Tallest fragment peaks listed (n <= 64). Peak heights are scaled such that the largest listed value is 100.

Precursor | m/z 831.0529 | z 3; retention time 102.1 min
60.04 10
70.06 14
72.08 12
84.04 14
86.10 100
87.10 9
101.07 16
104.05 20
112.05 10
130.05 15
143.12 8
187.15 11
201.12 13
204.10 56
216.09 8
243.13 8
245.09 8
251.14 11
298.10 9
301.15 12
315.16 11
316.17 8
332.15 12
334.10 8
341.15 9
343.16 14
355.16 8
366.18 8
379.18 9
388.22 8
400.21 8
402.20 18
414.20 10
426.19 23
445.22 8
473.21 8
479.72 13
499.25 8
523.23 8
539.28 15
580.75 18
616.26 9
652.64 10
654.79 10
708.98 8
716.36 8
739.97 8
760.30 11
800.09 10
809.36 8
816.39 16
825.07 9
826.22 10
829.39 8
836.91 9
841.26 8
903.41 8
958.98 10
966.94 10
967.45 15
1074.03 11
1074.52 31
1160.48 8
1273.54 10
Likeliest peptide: EK[+43.0058]TPEQAMSDLASQLEQTEQNA
Conf.: 0.20
Competing matches: [+43.0058]-EKTPEQAMSDLASQLEQTEQNA 0.20; another sequence or form 0.60
Same sequence; the site is what is uncertain.
Assignments, assuming the first: {"imm. S": 60.04, "imm. P": 70.06, "imm. L/I": 86.10, "imm. Q": 101.07, "imm. M": 104.05, "y2": 204.10, "b2": 301.15, "y3": 332.15, "int. PEQ": 355.16, "b3": 402.20, "b7^2+": 414.20, "int. PEQA": 426.19, "b8^2+": 479.72, "b4": 499.25, "b9^2+": 523.23, "b10^2+": 580.75, "b7-18": 809.36, "b15^2+": 836.91, "b10": 1160.48, "b11": 1273.54}

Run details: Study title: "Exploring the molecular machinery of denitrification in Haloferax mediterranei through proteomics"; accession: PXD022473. Taxon: Haloferax mediterranei ATCC 33500. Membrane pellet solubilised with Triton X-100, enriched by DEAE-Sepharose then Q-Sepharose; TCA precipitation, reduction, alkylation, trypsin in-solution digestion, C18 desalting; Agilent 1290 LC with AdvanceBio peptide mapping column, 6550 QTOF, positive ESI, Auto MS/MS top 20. Peptides were produced with trypsin as the protease. Ions fragmented via CID.